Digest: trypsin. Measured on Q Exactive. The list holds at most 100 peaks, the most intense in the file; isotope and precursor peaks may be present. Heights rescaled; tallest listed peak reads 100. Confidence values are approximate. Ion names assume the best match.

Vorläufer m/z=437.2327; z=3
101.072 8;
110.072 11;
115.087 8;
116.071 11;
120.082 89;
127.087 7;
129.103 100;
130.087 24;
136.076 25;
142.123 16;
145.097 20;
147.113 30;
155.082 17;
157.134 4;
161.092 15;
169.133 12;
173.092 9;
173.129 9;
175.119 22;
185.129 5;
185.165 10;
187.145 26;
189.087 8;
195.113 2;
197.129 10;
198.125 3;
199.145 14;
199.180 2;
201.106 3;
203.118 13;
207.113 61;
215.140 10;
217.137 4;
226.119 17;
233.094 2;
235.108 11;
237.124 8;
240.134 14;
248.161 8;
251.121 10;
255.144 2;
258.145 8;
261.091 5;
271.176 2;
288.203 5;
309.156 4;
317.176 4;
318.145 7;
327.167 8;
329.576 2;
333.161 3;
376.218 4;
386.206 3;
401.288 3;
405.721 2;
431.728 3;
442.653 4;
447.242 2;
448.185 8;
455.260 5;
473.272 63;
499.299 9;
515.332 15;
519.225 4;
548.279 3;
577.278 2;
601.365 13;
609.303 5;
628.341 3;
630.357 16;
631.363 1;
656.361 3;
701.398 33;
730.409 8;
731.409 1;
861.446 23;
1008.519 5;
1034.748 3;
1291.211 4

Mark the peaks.
129.10 [y1-H2O], 120.08 [Imm-F], 473.27 [y5], 147.11 [y1], 187.15 [a2], 130.09 [y1-NH3], 861.45 [y8], 226.12 [int(PGA)], 601.37 [y6], 116.07 [y2-NH3(2+)], 197.13 [b2-H2O], 215.14 [b2], 248.16 [y2], 327.17 [int(PGAT)], 730.41 [y7], 455.26 [y5-H2O], 1008.52 [y9], 376.22 [y4], 548.28 [y10(2+)], 731.41 [y7 isotope]

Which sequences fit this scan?
ITSFMEKPGATK
Match probability: 0.99
Likely also present: ATADNILR (2+), giving 173.09 [b2], 175.12 [y1], 288.20 [y2], 401.29 [y3], 515.33 [y4], 630.36 [y5], 701.40 [y6]